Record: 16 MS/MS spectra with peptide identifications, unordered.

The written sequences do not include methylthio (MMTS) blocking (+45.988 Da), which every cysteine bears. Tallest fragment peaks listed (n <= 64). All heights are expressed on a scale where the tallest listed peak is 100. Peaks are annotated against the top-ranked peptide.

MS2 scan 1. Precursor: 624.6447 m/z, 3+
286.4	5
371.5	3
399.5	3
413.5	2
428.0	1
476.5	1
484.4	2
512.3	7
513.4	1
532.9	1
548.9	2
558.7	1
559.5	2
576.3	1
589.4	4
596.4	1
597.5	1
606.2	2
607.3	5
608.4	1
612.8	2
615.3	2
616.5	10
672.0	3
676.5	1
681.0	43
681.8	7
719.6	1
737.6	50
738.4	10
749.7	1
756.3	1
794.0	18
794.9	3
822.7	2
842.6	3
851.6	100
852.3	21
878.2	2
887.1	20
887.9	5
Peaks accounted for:
| m/z | ion |
|---|---|
| 616.5 | y10^2+ |
| 681.0 | y11^2+ |
| 737.6 | y12^2+ |
| 794.0 | y13^2+ |
| 851.6 | y14^2+ |
| 887.1 | y15^2+ |
| 286.4 | b3 |
| 399.5 | b4 |
| 512.3 | b5 |
| 672.0 | y11-18^2+ |
| 842.6 | y14-18^2+ |
| 371.5 | a4 |
| 513.4 | b5 M+1 |
Shortlist:
1. VADLLEDFDAFADKFR (prob. 0.99)
Formula: C86H126N20O27
Calculated mass: 1870.9101 Da
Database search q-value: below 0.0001
From protein: Adenylosuccinate synthetase (BEMITA_LOCUS13168, A0A9P0AMD6)
Taxon: Bemisia tabaci

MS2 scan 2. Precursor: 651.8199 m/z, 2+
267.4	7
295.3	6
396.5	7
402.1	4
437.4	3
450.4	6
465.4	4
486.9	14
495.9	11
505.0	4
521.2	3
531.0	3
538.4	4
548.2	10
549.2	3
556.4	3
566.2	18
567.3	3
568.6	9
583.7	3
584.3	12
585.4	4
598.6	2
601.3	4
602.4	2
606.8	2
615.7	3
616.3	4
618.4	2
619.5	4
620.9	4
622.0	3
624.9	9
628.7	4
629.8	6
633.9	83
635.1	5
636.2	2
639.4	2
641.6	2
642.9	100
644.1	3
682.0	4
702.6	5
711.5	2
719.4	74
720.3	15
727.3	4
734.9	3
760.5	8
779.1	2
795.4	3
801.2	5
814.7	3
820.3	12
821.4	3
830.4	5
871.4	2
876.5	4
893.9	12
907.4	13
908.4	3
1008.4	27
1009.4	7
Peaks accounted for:
| m/z | ion |
|---|---|
| 521.2 | y5 |
| 719.4 | y7 |
| 820.3 | y8 |
| 907.4 | y9 |
| 1008.4 | y10 |
| 295.3 | b2 |
| 584.3 | b5 |
| 495.9 | y10-18^2+ |
| 566.2 | b5-18 |
| 642.9 | prec-18^2+ |
| 567.3 | b5-18 M+1 |
| 585.4 | b5 M+1 |
| 720.3 | y7 M+1 |
| 821.4 | y8 M+1 |
| 908.4 | y9 M+1 |
| 1009.4 | y10 M+1 |
Shortlist:
1. FFTSTPTTTGSR (prob. 0.99)
Formula: C57H87N15O20
Calculated mass: 1301.6252 Da
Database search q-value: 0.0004
From protein: Uncharacterized protein (BEMITA_LOCUS8609, A0A9P0AFT7)
Taxon: Bemisia tabaci

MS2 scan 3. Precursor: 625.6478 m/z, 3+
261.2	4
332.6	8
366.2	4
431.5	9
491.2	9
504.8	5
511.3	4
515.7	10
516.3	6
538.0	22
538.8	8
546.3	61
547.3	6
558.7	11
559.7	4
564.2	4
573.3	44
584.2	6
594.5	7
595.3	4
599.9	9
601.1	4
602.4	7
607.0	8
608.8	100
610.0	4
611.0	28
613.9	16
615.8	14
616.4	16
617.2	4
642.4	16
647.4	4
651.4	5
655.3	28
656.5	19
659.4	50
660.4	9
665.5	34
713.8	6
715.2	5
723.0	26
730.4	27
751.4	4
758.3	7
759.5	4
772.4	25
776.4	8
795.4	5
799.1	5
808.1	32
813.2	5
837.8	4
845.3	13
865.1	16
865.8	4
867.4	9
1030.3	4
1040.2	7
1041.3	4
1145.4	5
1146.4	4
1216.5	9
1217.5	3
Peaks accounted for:
| m/z | ion |
|---|---|
| 261.2 | y2 |
| 546.3 | y5 |
| 659.4 | y6 |
| 730.4 | y7 |
| 845.3 | y8 |
| 504.8 | y9^2+ |
| 611.0 | y11^2+ |
| 584.2 | b5 |
| 655.3 | b6 |
| 867.4 | b8 |
| 515.7 | b9^2+ |
| 1145.4 | b10 |
| 573.3 | b10^2+ |
| 1216.5 | b11 |
| 608.8 | b11^2+ |
| 665.5 | b12^2+ |
| 723.0 | b13^2+ |
| 772.4 | b14^2+ |
| 808.1 | b15^2+ |
| 865.1 | b16^2+ |
| 642.4 | y6-17 |
| 599.9 | b11-18^2+ |
| 713.8 | b13-18^2+ |
| 547.3 | y5 M+1 |
| 660.4 | y6 M+1 |
| 1146.4 | b10 M+1 |
| 1217.5 | b11 M+1 |
Shortlist:
1. AYVHLAPDYDALDVANK (prob. 0.99)
Formula: C85H127N21O27
Calculated mass: 1873.9210 Da
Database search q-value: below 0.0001
From protein: Large ribosomal subunit protein uL23 N-terminal domain-containing protein (BEMITA_LOCUS10709, A0A9P0AIA2)
Taxon: Bemisia tabaci

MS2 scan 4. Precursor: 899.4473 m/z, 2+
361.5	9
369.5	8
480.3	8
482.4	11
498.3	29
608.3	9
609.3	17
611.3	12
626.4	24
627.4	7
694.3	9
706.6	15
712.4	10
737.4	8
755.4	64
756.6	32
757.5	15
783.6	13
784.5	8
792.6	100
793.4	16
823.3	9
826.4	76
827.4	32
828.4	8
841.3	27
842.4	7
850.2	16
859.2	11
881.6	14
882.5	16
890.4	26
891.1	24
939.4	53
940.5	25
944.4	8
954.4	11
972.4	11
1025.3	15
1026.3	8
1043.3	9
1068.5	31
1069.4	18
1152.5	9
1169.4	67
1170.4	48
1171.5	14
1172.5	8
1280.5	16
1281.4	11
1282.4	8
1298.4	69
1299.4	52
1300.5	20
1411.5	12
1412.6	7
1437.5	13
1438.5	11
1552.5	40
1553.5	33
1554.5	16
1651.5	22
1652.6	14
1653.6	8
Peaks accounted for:
| m/z | ion |
|---|---|
| 498.3 | y4 |
| 626.4 | y5 |
| 755.4 | y6 |
| 826.4 | y7 |
| 939.4 | y8 |
| 1068.5 | y9 |
| 1169.4 | y10 |
| 1298.4 | y11 |
| 1411.5 | y12 |
| 706.6 | y12^2+ |
| 792.6 | y14^2+ |
| 859.2 | b8 |
| 972.4 | b9 |
| 1043.3 | b10 |
| 1437.5 | b13 |
| 1552.5 | b14 |
| 1651.5 | b15 |
| 608.3 | y5-18 |
| 609.3 | y5-17 |
| 737.4 | y6-18 |
| 1152.5 | y10-17 |
| 1280.5 | y11-18 |
| 482.4 | b5-18 |
| 611.3 | b6-18 |
| 712.4 | b7-18 |
| 841.3 | b8-18 |
| 954.4 | b9-18 |
| 1025.3 | b10-18 |
| 944.4 | a9 |
| 890.4 | prec-18^2+ |
| 627.4 | y5 M+1 |
| 827.4 | y7 M+1 |
| 842.4 | b8-18 M+1 |
| 940.5 | y8 M+1 |
| 1026.3 | b10-18 M+1 |
| 1069.4 | y9 M+1 |
| 1170.4 | y10 M+1 |
| 1281.4 | y11-18 M+1 |
| 1299.4 | y11 M+1 |
| 1412.6 | y12 M+1 |
| 1438.5 | b13 M+1 |
| 1553.5 | b14 M+1 |
| 1652.6 | b15 M+1 |
Shortlist:
1. VDATIETELAEQHDVK (prob. 0.99)
Formula: C76H124N20O30
Calculated mass: 1796.8792 Da
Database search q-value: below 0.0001
From protein: Protein disulfide-isomerase (BEMITA_LOCUS9406, A0A9P0AFJ2)
Taxon: Bemisia tabaci

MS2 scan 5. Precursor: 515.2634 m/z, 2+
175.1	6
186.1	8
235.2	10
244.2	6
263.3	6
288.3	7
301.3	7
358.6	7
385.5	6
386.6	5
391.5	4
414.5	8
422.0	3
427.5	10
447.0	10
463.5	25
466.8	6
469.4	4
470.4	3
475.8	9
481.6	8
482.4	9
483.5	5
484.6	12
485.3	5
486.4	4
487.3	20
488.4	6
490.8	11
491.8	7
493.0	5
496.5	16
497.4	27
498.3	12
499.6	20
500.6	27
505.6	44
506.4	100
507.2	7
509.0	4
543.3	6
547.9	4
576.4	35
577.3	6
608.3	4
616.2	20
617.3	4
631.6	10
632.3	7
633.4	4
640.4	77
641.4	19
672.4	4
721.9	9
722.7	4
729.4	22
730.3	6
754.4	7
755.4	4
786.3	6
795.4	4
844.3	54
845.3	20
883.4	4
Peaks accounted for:
| m/z | ion |
|---|---|
| 487.3 | y4 |
| 616.2 | y5 |
| 729.4 | y6 |
| 844.3 | y7 |
| 186.1 | b2 |
| 301.3 | b3 |
| 543.3 | b5 |
| 672.4 | b6 |
| 786.3 | b7 |
| 883.4 | b8 |
| 235.2 | y4-18^2+ |
| 506.4 | prec-18^2+ |
| 488.4 | y4 M+1 |
| 617.3 | y5 M+1 |
| 730.3 | y6 M+1 |
| 845.3 | y7 M+1 |
Shortlist:
1. GKDLEENPK (prob. 0.99)
Formula: C43H72N12O17
Calculated mass: 1028.5138 Da
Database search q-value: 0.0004
From protein: pyridoxal 5'-phosphate synthase (BEMITA_LOCUS8488, A0A9P0F2W8)
Taxon: Bemisia tabaci

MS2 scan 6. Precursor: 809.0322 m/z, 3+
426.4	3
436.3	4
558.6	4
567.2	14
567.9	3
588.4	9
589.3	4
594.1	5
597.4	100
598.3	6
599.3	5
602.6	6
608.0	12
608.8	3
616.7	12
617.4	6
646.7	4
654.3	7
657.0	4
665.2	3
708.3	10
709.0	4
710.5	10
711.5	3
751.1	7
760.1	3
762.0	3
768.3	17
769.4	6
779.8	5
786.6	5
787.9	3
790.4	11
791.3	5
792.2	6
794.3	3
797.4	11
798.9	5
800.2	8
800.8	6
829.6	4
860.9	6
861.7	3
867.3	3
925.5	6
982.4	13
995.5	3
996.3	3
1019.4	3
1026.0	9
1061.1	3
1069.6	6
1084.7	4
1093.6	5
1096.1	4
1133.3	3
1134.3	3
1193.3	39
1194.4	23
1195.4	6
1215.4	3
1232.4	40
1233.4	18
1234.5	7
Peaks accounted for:
| m/z | ion |
|---|---|
| 567.2 | y5 |
| 654.3 | y6 |
| 768.3 | y7 |
| 867.3 | y8 |
| 982.4 | y9 |
| 1193.3 | y11 |
| 597.4 | y11^2+ |
| 860.9 | y16^2+ |
| 925.5 | y17^2+ |
| 1026.0 | y19^2+ |
| 1069.6 | y20^2+ |
| 1019.4 | b10 |
| 1133.3 | b11 |
| 1232.4 | b12 |
| 616.7 | b12^2+ |
| 995.5 | b19^2+ |
| 588.4 | y11-18^2+ |
| 608.0 | b12-18^2+ |
| 769.4 | y7 M+1 |
| 1194.4 | y11 M+1 |
| 1233.4 | b12 M+1 |
Shortlist:
1. SSLSSNEGKENVPNDVNSMSSSR (prob. 0.99)
Formula: C94H157N31O42S
Calculated mass: 2424.0823 Da
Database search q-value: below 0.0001
From protein: BAT2 N-terminal domain-containing protein (BEMITA_LOCUS12004, A0A9P0AL31)
Taxon: Bemisia tabaci

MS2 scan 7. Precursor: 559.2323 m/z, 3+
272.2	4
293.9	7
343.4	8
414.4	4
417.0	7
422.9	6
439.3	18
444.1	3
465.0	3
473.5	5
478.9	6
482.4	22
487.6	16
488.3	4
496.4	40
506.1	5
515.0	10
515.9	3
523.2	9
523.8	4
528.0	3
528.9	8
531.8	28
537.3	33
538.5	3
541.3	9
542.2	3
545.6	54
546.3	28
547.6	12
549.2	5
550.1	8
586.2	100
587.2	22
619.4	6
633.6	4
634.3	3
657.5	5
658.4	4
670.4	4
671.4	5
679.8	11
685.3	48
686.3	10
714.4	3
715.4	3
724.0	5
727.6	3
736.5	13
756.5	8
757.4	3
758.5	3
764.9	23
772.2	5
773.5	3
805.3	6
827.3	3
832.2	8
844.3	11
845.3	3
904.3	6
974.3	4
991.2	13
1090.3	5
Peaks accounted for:
| m/z | ion |
|---|---|
| 586.2 | y4 |
| 685.3 | y5 |
| 343.4 | y5^2+ |
| 832.2 | y6 |
| 844.3 | b6 |
| 991.2 | b7 |
| 496.4 | b7^2+ |
| 545.6 | b8^2+ |
| 619.4 | b9^2+ |
| 515.0 | b11^3+ |
| 736.5 | y11-18^2+ |
| 587.2 | y4 M+1 |
| 686.3 | y5 M+1 |
| 845.3 | b6 M+1 |
Shortlist:
1. WNHYNEFVFCRD (prob. 0.99)
Formula: C76H98N20O20S2
Calculated mass: 1674.6708 Da
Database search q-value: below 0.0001
From protein: BTB domain-containing protein (BEMITA_LOCUS8711, A0A9P0AEL1)
Taxon: Bemisia tabaci

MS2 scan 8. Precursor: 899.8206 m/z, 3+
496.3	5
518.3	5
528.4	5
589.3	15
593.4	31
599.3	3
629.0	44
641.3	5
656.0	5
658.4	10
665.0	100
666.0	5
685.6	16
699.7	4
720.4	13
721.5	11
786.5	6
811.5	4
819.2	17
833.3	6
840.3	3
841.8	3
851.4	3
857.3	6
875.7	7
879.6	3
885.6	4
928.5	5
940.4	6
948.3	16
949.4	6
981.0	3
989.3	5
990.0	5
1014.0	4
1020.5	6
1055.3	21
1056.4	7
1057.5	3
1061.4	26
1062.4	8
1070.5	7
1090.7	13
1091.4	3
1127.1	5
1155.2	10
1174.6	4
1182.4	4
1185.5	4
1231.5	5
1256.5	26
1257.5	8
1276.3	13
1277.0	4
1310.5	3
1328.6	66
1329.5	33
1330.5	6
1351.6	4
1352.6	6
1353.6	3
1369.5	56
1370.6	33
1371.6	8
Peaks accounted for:
| m/z | ion |
|---|---|
| 589.3 | y5 |
| 720.4 | y6 |
| 833.3 | y7 |
| 948.3 | y8 |
| 1061.4 | y9 |
| 1231.5 | y11 |
| 1328.6 | y12 |
| 665.0 | y12^2+ |
| 1020.5 | y19^2+ |
| 1127.1 | y21^2+ |
| 658.4 | b6 |
| 857.3 | b8 |
| 928.5 | b9 |
| 1185.5 | b11 |
| 593.4 | b11^2+ |
| 1256.5 | b12 |
| 629.0 | b12^2+ |
| 1369.5 | b13 |
| 685.6 | b13^2+ |
| 819.2 | b16^2+ |
| 1055.3 | b20^2+ |
| 1090.7 | b21^2+ |
| 1155.2 | b22^2+ |
| 1276.3 | b24^2+ |
| 1310.5 | y12-18 |
| 1351.6 | b13-18 |
| 1352.6 | b13-17 |
| 949.4 | y8 M+1 |
| 1062.4 | y9 M+1 |
| 1257.5 | b12 M+1 |
| 1329.5 | y12 M+1 |
| 1353.6 | b13-17 M+1 |
| 1370.6 | b13 M+1 |
Shortlist:
1. LAFLNVQAAQEALPGIIDIMAEELK (prob. 0.99)
Formula: C122H201N29O37S
Calculated mass: 2696.4459 Da
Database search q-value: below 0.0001
From protein: Glycerol-3-phosphate dehydrogenase (BEMITA_LOCUS6908, A0A9P0F3C6)
Taxon: Bemisia tabaci

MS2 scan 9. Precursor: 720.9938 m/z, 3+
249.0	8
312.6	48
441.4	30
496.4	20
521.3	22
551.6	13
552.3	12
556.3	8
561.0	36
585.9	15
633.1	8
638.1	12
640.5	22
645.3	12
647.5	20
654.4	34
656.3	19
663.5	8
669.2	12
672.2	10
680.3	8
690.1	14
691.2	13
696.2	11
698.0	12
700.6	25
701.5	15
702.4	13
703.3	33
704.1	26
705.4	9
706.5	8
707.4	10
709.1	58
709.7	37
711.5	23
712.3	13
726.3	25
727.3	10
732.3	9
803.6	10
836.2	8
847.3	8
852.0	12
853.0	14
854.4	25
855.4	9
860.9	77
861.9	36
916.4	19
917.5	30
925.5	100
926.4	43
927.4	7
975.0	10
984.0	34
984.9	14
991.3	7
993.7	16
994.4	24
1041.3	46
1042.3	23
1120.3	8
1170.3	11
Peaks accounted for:
| m/z | ion |
|---|---|
| 441.4 | y3 |
| 556.3 | y4 |
| 669.2 | y5 |
| 726.3 | y6 |
| 854.4 | y7 |
| 991.3 | y8 |
| 496.4 | y8^2+ |
| 1120.3 | y9 |
| 561.0 | y9^2+ |
| 984.0 | y16^2+ |
| 732.3 | b6 |
| 1041.3 | b9 |
| 521.3 | b9^2+ |
| 1170.3 | b10 |
| 585.9 | b10^2+ |
| 654.4 | b11^2+ |
| 803.6 | b14^2+ |
| 860.9 | b15^2+ |
| 925.5 | b16^2+ |
| 994.4 | b17^2+ |
| 645.3 | b11-18^2+ |
| 852.0 | b15-18^2+ |
| 916.4 | b16-18^2+ |
| 727.3 | y6 M+1 |
| 855.4 | y7 M+1 |
| 1042.3 | b9 M+1 |
Shortlist:
1. GHDEHRGHDEHKGLDEHR (prob. 0.99)
Formula: C87H129N35O31
Calculated mass: 2159.9594 Da
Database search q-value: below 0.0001
From protein: Uncharacterized protein (BEMITA_LOCUS13451, A0A9P0AID0)
Taxon: Bemisia tabaci

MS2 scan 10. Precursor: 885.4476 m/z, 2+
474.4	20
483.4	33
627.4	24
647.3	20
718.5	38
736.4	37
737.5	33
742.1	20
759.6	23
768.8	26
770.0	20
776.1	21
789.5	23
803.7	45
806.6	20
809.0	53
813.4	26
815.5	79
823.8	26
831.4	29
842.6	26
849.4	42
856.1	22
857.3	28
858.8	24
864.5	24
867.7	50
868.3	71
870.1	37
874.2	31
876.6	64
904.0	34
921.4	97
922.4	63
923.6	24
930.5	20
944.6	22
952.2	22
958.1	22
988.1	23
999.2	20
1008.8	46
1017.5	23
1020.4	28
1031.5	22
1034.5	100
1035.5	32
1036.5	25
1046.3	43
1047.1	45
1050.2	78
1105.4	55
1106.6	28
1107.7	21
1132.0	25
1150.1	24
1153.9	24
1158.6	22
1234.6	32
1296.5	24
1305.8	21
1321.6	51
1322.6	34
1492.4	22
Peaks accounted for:
| m/z | ion |
|---|---|
| 474.4 | y4 |
| 921.4 | y8 |
| 1034.5 | y9 |
| 1105.4 | y10 |
| 1234.6 | y11 |
| 1321.6 | y12 |
| 849.4 | b8 |
| 1296.5 | b12 |
| 647.3 | b6-18 |
| 831.4 | b8-18 |
| 736.4 | y6 or b7 |
| 1017.5 | b10-17 or y9-17 |
| 876.6 | prec-18^2+ |
| 922.4 | y8 M+1 |
| 1035.5 | y9 M+1 |
| 1106.6 | y10 M+1 |
| 1322.6 | y12 M+1 |
Shortlist:
1. SM[Oxidation]TLSEAINACLTILK (prob. 0.99)
Formula: C74H132N18O25S3
Calculated mass: 1768.8773 Da
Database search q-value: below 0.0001
From protein: Proteasome subunit alpha type (BEMITA_LOCUS10551, A0A9P0AHK7)
Taxon: Bemisia tabaci

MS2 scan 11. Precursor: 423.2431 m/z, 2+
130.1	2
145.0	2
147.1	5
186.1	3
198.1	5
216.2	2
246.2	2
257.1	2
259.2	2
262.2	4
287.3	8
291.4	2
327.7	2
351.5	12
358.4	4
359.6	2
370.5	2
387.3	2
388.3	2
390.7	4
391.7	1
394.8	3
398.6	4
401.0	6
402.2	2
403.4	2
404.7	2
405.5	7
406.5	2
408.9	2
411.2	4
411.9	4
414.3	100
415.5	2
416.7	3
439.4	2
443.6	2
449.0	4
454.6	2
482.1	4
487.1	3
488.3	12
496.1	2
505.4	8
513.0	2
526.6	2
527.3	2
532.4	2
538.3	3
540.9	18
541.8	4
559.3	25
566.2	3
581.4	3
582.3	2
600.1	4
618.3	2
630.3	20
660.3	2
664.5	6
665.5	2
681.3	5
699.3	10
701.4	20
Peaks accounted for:
| m/z | ion |
|---|---|
| 147.1 | y1 |
| 488.3 | y4 |
| 559.3 | y5 |
| 630.3 | y6 |
| 701.4 | y7 |
| 351.5 | y7^2+ |
| 145.0 | b2 |
| 699.3 | b8 |
| 198.1 | b3-18 |
| 681.3 | b8-18 |
| 414.3 | prec-18^2+ |
Shortlist:
1. GSAAAELVK (prob. 0.90)
Formula: C36H64N10O13
Calculated mass: 844.4654 Da
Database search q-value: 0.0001
From protein: PCI domain-containing protein (BEMITA_LOCUS9166, A0A9P0AFF8)
Taxon: Bemisia tabaci

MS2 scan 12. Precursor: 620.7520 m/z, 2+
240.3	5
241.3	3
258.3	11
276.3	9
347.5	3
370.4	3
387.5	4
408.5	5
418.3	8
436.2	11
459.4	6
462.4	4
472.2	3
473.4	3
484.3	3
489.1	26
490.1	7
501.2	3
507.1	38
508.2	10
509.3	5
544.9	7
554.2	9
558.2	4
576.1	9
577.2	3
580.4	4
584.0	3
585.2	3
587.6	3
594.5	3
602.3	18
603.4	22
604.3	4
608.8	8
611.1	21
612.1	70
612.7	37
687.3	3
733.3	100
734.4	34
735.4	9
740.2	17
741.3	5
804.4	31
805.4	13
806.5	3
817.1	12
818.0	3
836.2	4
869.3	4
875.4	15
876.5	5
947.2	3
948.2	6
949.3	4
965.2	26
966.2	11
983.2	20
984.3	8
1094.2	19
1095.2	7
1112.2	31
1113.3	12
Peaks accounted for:
| m/z | ion |
|---|---|
| 276.3 | y2 |
| 554.2 | y4 |
| 740.2 | y5 |
| 869.3 | y6 |
| 983.2 | y7 |
| 1112.2 | y8 |
| 258.3 | b2 |
| 501.2 | b4 |
| 687.3 | b5 |
| 836.2 | b6 |
| 965.2 | b7 |
| 1094.2 | b8 |
| 947.2 | b7-18 |
| 948.2 | b7-17 |
| 612.1 | prec-18^2+ |
| 612.7 | prec-17^2+ |
| 741.3 | y5 M+1 |
| 949.3 | b7-17 M+1 |
| 966.2 | b7 M+1 |
| 984.3 | y7 M+1 |
| 1113.3 | y8 M+1 |
Shortlist:
1. KENEWCEEK (prob. 0.99)
Formula: C51H77N13O19S2
Calculated mass: 1239.4900 Da
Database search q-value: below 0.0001
From protein: S-phase kinase-associated protein 1 (BEMITA_LOCUS3288, A0A9P0A462)
Taxon: Bemisia tabaci

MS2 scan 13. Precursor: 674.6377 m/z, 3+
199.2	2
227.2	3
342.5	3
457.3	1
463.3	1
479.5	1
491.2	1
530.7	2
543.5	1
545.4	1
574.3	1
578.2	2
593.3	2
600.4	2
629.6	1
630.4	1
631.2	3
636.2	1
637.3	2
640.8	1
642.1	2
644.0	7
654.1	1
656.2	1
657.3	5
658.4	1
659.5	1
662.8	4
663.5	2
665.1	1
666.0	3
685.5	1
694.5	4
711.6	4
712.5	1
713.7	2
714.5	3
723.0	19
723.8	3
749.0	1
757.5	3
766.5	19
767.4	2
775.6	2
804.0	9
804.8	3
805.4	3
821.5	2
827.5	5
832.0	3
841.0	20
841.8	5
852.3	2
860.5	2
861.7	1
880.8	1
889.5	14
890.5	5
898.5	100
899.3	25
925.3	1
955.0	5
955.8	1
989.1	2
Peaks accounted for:
| m/z | ion |
|---|---|
| 600.4 | y11^2+ |
| 644.0 | y12^2+ |
| 694.5 | y13^2+ |
| 723.0 | y14^2+ |
| 766.5 | y15^2+ |
| 841.0 | y16^2+ |
| 898.5 | y17^2+ |
| 955.0 | y18^2+ |
| 227.2 | b2 |
| 578.2 | b5 |
| 657.3 | y6-18 |
| 889.5 | y17-18^2+ |
| 805.4 | b8-18 |
| 199.2 | a2 |
| 658.4 | y6-18 M+1 |
Shortlist:
1. LLDCSGTSNTATHTSNTPR (prob. 0.99)
Formula: C79H132N26O32S2
Calculated mass: 2020.8942 Da
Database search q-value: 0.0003
From protein: Reelin domain-containing protein (BEMITA_LOCUS7510, A0A9P0F4H4)
Taxon: Bemisia tabaci

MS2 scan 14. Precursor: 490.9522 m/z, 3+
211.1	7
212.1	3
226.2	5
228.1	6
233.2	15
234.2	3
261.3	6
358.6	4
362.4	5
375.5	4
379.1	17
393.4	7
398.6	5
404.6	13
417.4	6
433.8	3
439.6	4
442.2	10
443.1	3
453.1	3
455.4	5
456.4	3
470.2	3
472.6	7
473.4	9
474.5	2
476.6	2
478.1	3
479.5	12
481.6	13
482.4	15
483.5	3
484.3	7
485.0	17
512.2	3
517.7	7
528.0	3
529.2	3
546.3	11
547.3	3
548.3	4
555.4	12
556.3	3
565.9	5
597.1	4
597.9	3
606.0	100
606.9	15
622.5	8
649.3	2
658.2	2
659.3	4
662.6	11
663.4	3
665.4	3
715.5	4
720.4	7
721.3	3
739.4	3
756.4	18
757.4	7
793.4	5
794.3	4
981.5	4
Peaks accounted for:
| m/z | ion |
|---|---|
| 546.3 | y4 |
| 659.3 | y5 |
| 756.4 | y6 |
| 379.1 | y6^2+ |
| 981.5 | y8 |
| 555.4 | y9^2+ |
| 606.0 | y10^2+ |
| 404.6 | y10^3+ |
| 662.6 | y11^2+ |
| 442.2 | y11^3+ |
| 261.3 | b2 |
| 715.5 | b6 |
| 482.4 | y8-18^2+ |
| 233.2 | a2 |
| 485.0 | prec-18^3+ |
| 547.3 | y4 M+1 |
| 757.4 | y6 M+1 |
Shortlist:
1. FLTKPKPLENQR (prob. 0.99)
Formula: C67H111N19O18
Calculated mass: 1469.8354 Da
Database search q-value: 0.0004
From protein: non-specific serine/threonine protein kinase (BEMITA_LOCUS3582, A0A9P0G4C6)
Taxon: Bemisia tabaci

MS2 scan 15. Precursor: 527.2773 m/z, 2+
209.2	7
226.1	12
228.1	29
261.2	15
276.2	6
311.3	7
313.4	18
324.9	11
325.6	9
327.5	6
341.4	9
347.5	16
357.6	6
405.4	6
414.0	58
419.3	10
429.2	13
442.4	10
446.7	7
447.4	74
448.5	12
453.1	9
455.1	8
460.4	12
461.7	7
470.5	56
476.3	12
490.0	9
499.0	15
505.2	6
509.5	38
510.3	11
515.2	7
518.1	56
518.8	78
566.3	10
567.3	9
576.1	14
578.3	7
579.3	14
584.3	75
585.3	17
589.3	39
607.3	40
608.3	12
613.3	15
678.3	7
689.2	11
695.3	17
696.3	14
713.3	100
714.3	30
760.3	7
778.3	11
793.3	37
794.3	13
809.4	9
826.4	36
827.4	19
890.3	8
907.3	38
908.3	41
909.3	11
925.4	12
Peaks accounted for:
| m/z | ion |
|---|---|
| 261.2 | y2 |
| 447.4 | y3 |
| 584.3 | y4 |
| 713.3 | y5 |
| 826.4 | y6 |
| 414.0 | y6^2+ |
| 470.5 | y7^2+ |
| 499.0 | y8^2+ |
| 228.1 | b3 |
| 607.3 | b6 |
| 793.3 | b7 |
| 907.3 | b8 |
| 429.2 | y3-18 |
| 695.3 | y5-18 |
| 809.4 | y6-17 |
| 589.3 | b6-18 |
| 890.3 | b8-17 |
| 579.3 | a6 |
| 518.1 | prec-18^2+ |
| 448.5 | y3 M+1 |
| 585.3 | y4 M+1 |
| 608.3 | b6 M+1 |
| 714.3 | y5 M+1 |
| 794.3 | b7 M+1 |
| 827.4 | y6 M+1 |
Shortlist:
1. GGLLEHWNK (prob. 0.99)
Formula: C48H72N14O13
Calculated mass: 1052.5403 Da
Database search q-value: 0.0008
From protein: Probable enoyl-CoA hydratase, mitochondrial (BEMITA_LOCUS11625, A0A9P0AK08)
Taxon: Bemisia tabaci

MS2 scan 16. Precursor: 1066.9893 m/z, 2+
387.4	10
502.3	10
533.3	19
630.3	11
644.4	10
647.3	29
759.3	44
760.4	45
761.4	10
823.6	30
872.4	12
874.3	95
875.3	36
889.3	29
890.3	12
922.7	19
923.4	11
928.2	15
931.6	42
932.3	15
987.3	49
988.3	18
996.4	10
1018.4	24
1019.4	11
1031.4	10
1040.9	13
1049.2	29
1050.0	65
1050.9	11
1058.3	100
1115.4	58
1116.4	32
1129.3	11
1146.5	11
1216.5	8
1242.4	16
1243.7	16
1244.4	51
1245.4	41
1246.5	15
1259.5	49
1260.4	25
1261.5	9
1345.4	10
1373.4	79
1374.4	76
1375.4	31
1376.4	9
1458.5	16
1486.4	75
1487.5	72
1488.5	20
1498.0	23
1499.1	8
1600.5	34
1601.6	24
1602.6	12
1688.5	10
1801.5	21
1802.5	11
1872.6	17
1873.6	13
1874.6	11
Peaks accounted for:
| m/z | ion |
|---|---|
| 533.3 | y5 |
| 647.3 | y6 |
| 760.4 | y7 |
| 889.3 | y8 |
| 1018.4 | y9 |
| 1146.5 | y10 |
| 1259.5 | y11 |
| 630.3 | y11^2+ |
| 823.6 | y14^2+ |
| 931.6 | y16^2+ |
| 1031.4 | y18^2+ |
| 759.3 | b7 |
| 874.3 | b8 |
| 987.3 | b9 |
| 1115.4 | b10 |
| 1244.4 | b11 |
| 1373.4 | b12 |
| 1486.4 | b13 |
| 1600.5 | b14 |
| 1801.5 | b16 |
| 1872.6 | b17 |
| 872.4 | y8-17 |
| 1129.3 | y10-17 |
| 1242.4 | y11-17 |
| 1345.4 | a12 |
| 1458.5 | a13 |
| 761.4 | y7 M+1 |
| 875.3 | b8 M+1 |
| 890.3 | y8 M+1 |
| 988.3 | b9 M+1 |
| 1019.4 | y9 M+1 |
| 1116.4 | b10 M+1 |
| 1245.4 | b11 M+1 |
| 1260.4 | y11 M+1 |
| 1487.5 | b13 M+1 |
| 1601.6 | b14 M+1 |
| 1802.5 | b16 M+1 |
| 1873.6 | b17 M+1 |
Shortlist:
1. AAESERDDLQEEINSNANK (prob. 0.99)
Formula: C84H137N27O38
Calculated mass: 2131.9618 Da
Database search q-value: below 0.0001
From protein: Myosin heavy chain, non-muscle (BEMITA_LOCUS4363, A0A9P0CAJ2)
Taxon: Bemisia tabaci

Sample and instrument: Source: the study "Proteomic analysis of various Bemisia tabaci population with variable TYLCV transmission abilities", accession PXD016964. Organism: Bemisia tabaci. Experimental condition: material: whole adult insects; medium: cotton seedlings. The peptides result from digestion with trypsin. Data were collected on LTQ Orbitrap Velos. Low-resolution MS/MS; allow 0.5 m/z on fragment masses.